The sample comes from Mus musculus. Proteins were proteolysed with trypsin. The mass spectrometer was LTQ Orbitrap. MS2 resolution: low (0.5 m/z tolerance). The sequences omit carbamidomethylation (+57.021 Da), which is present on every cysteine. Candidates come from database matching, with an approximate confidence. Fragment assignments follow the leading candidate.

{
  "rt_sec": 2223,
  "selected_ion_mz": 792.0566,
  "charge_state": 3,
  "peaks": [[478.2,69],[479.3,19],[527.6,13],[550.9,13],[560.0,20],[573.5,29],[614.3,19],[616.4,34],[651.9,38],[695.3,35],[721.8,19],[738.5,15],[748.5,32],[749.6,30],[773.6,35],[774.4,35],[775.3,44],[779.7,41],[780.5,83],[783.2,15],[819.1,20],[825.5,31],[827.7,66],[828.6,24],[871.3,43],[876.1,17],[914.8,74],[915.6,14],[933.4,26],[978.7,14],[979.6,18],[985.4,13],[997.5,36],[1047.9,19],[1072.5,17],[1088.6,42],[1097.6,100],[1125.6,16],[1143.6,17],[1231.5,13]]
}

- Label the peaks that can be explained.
  550.9: b10-H2O(2+); 560.0: b10(2+); 616.4: b11(2+); 651.9: b12(2+); 695.3: b13(2+); 738.5: y6; 748.5: y20(3+); 775.3: b14(2+); 819.1: b15(2+); 825.5: y7; 876.1: b16(2+); 933.4: b17(2+); 985.4: y8; 997.5: b18(2+); 1047.9: b19(2+); 1072.5: y9; 1088.6: b20-H2O(2+); 1097.6: b20(2+); 1143.6: y10; 1231.5: b11

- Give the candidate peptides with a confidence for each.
  1) MVR(+6)PNQDGTLIASCSNDQTVR(+6) | 99%

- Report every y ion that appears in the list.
  y6, y7, y8, y9, y10 and y20.

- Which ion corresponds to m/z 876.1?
  The peak at m/z 876.1 is assigned to b16(2+), which represents the first 16 residues (MVRPNQDGTLIASCSN), charge 2+.

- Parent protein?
  Platelet-activating factor acetylhydrolase IB subunit beta (Pafah1b1, P63005), residues 239 to 259.